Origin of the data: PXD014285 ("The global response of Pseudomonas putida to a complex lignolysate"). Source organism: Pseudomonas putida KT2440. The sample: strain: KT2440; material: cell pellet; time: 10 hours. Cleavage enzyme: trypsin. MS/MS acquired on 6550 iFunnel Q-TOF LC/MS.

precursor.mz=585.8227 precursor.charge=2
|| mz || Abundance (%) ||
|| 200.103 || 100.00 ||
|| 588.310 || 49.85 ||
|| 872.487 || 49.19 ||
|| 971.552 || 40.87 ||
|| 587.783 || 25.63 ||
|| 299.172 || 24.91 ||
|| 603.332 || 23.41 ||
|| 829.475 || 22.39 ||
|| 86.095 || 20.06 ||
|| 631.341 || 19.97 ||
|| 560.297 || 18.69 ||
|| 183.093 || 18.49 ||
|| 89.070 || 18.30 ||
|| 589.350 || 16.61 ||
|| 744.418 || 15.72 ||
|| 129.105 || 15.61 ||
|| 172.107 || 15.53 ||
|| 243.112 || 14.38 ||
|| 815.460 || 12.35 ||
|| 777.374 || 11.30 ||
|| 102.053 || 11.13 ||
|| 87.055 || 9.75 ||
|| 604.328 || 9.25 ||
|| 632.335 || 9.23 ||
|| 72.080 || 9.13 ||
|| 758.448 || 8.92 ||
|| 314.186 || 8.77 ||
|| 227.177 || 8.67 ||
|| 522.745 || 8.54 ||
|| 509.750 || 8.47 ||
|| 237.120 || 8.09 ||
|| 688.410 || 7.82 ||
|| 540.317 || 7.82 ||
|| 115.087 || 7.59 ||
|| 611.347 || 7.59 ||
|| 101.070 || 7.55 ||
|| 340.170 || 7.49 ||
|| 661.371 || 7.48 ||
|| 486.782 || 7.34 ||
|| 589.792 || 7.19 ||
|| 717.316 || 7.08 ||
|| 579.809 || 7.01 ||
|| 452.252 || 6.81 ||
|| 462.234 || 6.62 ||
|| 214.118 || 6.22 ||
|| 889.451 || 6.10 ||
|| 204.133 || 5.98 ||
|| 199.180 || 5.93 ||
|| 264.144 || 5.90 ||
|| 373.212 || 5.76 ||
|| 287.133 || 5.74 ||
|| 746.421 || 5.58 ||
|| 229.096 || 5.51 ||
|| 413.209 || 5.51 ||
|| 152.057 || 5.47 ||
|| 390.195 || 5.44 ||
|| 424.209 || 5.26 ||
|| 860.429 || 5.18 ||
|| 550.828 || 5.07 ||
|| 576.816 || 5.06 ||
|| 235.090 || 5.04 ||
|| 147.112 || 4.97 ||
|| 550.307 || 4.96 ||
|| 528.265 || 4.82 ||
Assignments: 200.103: b2, 872.487: y10, 971.552: y11, 299.172: b3, 86.095: immonium L/I, 631.341: y7, 560.297: y6, 744.418: y8, 172.107: a2, 815.460: y9, 102.053: immonium E, 72.080: immonium V, 540.317: b6, 611.347: b7, 101.070: immonium Q, 214.118: VGG internal, 576.816: precursor-H2O²⁺, 147.112: y1, 550.307: y12²⁺
Candidates:
#1 AQVGALAVGGAEK [very strong]
Chemical formula: C50H87N15O17 | Calculated mass: 1169.6404 Da | Bonds covered: 8 of 12 | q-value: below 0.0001 | Precursor neutral mass: 1169.631 Da